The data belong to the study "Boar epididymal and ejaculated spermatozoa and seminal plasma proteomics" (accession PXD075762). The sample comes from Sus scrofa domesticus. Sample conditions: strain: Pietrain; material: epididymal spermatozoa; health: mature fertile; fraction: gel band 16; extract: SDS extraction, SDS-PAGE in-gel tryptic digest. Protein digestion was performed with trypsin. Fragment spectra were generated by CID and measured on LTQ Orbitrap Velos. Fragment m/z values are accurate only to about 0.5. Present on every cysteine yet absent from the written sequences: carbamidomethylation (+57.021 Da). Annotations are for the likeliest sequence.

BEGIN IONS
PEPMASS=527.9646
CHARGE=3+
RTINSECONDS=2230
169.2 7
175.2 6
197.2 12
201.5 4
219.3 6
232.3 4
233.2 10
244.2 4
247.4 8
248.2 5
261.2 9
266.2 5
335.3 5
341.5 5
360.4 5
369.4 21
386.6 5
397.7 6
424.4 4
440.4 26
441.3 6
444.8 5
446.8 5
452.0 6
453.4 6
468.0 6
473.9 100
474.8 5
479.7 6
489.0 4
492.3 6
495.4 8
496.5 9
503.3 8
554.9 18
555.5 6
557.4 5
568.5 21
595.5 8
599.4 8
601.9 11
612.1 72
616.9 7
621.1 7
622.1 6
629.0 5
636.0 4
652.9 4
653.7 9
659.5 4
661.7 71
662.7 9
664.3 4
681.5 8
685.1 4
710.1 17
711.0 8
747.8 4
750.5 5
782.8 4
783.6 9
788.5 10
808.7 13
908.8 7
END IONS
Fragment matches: 175.2 = y1 | 232.3 = y2 | 369.4 = y3 | 440.4 = y4 | 568.5 = y5 | 681.5 = y6 | 554.9 = y10²⁺ | 612.1 = y11²⁺ | 661.7 = y12²⁺ | 710.1 = y13²⁺ | 473.9 = y13³⁺ | 261.2 = b2 | 360.4 = b3 | 788.5 = b7 | 233.2 = a2 | 441.3 = y4 M+1
Assignment: YPVNSINILKAHGR
Estimated confidence: confident
Elemental formula: C71H116N22O19
Explained intensity: 57%
Cleavages seen: 11 of 13
Order taken from the database: S5-N7